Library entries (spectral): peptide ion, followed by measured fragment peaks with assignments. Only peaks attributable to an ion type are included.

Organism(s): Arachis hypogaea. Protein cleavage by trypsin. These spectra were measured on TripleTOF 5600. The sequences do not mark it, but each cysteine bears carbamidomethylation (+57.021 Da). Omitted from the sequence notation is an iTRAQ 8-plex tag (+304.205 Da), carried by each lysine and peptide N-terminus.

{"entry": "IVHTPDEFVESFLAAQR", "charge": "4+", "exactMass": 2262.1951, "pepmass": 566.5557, "Mz": [102.054, 110.070, 175.118, 286.150, 305.211, 342.129, 374.215, 418.295, 445.246, 517.373, 558.338, 622.332, 967.535, 1078.586, 1096.590], "height": [3269, 3269, 7208, 2957, 4686, 5340, 4042, 10000, 8907, 4839, 6755, 5017, 2650, 2794, 7522], "label": ["imm. E", "imm. H", "y1", "y2-NH3", "cleaved tag", "internal PDE", "y3", "b1", "y4", "b2", "y5", "b8++", "b6", "b7-H2O", "b7"]}
ID confidence: very strong, 99%

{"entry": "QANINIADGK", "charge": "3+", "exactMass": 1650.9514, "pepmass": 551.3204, "Mz": [244.090, 305.209, 433.270, 451.307, 504.314, 508.344, 618.346, 623.359, 694.411, 731.431, 845.471, 958.552], "height": [1881, 3576, 7492, 3775, 2058, 4417, 10000, 4745, 1603, 1980, 5209, 1542], "label": ["internal ADG", "cleaved tag", "b1", "y1", "b2", "y2", "b3", "y3", "y4", "b4", "b5", "b6"]}
ID confidence: very strong, 99%

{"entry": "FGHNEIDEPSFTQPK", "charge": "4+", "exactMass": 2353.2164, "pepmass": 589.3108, "Mz": [110.071, 305.212, 451.317, 509.299, 548.370, 623.792, 646.356, 889.442, 1117.559, 1343.649, 1413.665], "height": [6147, 3960, 4829, 2485, 10000, 2406, 1492, 5059, 4116, 1707, 1721], "label": ["imm. H", "cleaved tag", "y1", "b2", "y2", "b8++", "b3", "b5", "b7", "b9", "b10-NH3"]}
ID confidence: very strong, 99%

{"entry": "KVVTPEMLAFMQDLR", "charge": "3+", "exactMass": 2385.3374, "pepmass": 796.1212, "Mz": [175.120, 288.203, 305.215, 418.787, 542.266, 631.897, 697.422, 737.503, 808.592, 809.407, 880.444, 935.642, 993.522, 1124.553, 1253.598, 1350.676, 1577.962], "height": [4297, 10000, 2844, 2817, 1571, 2678, 2144, 5068, 2673, 2150, 3848, 3944, 2446, 1603, 1520, 2462, 2346], "label": ["y1", "y2", "cleaved tag", "b2++", "internal PEMLA", "b6++", "b7++", "b1", "a2", "y6", "y7", "b3", "y8", "y9", "y10", "y11", "b9"]}
ID confidence: very strong, 99%